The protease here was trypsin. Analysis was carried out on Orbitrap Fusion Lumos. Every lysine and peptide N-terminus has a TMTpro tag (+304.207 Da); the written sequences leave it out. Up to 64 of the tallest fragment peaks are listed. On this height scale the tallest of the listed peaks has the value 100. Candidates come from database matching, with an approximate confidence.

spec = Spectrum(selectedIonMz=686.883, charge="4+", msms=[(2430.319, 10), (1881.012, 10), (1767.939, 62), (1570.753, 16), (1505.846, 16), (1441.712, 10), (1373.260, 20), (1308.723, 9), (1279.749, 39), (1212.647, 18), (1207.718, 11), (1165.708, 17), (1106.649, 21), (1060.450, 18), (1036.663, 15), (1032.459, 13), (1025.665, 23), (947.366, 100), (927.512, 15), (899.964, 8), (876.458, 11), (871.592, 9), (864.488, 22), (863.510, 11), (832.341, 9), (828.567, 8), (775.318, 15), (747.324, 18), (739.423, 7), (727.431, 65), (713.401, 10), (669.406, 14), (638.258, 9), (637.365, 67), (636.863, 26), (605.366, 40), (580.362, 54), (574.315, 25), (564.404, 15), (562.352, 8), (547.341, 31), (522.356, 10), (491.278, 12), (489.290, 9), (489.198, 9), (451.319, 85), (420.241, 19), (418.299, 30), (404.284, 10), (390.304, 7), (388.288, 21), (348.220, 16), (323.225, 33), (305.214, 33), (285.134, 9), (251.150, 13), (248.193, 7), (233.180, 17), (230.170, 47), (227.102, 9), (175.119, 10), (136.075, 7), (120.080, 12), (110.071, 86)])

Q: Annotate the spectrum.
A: 110.071: immonium H, 451.319: y1, 727.431: y3, 1767.939: b10, 580.362: y2, 1279.749: b6, 305.214: tag ion, 864.488: y4, 420.241: b1, 1165.708: b5, 1505.846: b8, 1036.663: b4, 491.278: b2, 120.080: immonium F, 1881.012: b11, 489.198: internal-PEFD, 489.290: y5(2+), 562.352: y2-H2O

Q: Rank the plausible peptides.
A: DAIKENPEFDLHFEK
Confidence in the match: 0.99

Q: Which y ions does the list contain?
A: y1, y2, y3, y4 and y5.

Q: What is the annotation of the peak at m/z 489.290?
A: The peak at m/z 489.290 is the ion y5(2+), which here means the last 5 residues (LHFEK), charge 2+.

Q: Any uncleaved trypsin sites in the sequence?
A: After K4; 1 in total.

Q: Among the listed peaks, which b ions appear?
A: b1, b2, b4, b5, b6, b8, b10 and b11.